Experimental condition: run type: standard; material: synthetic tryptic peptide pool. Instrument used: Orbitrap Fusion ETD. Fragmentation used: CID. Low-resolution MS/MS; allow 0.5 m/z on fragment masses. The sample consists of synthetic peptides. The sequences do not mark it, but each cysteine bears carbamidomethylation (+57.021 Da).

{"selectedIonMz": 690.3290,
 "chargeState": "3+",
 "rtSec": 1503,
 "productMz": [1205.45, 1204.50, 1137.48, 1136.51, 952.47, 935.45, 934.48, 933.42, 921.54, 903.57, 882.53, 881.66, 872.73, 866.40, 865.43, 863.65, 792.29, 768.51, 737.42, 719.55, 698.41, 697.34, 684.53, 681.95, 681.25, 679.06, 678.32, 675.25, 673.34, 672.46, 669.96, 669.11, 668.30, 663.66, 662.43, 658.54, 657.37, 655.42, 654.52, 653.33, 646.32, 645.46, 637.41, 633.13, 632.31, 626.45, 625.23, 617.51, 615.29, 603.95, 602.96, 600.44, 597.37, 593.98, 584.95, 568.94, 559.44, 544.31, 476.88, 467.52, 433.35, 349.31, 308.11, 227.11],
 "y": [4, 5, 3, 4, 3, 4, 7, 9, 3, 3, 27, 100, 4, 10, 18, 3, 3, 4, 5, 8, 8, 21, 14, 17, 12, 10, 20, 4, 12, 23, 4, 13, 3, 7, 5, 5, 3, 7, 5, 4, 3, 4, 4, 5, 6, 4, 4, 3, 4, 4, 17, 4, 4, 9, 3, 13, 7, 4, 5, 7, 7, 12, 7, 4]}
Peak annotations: 600.44 y6, 697.34 y7, 349.31 y7 2+, 865.43 y9, 952.47 y10, 476.88 y10 2+, 1136.51 y12, 568.94 y12 2+, 719.55 y15 2+, 881.66 y18 2+, 308.11 b2, 632.31 b5, 933.42 b8, 559.44 b10 2+, 1204.50 b11, 602.96 b11 2+, 615.29 b5-NH3, 593.98 b11-H2O 2+, 684.53 precursor-H2O 3+, 698.41 y7 iso1, 866.40 y9 iso1, 1137.48 y12 iso1, 1205.45 b11 iso1
Suggested sequence: CM[Oxidation]PARPGFPSSPAPGSSPPR (prob. 90%)
Modifications: oxidation on M2; Theoretical neutral mass: 2067.9619 Da; Matched intensity: 51%; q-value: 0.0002; Measured neutral mass: 2067.965 Da; Residues the ladder does not order: C1-M2, P3-R5, P6-F8, P9-S10, P12-A13, G15-R20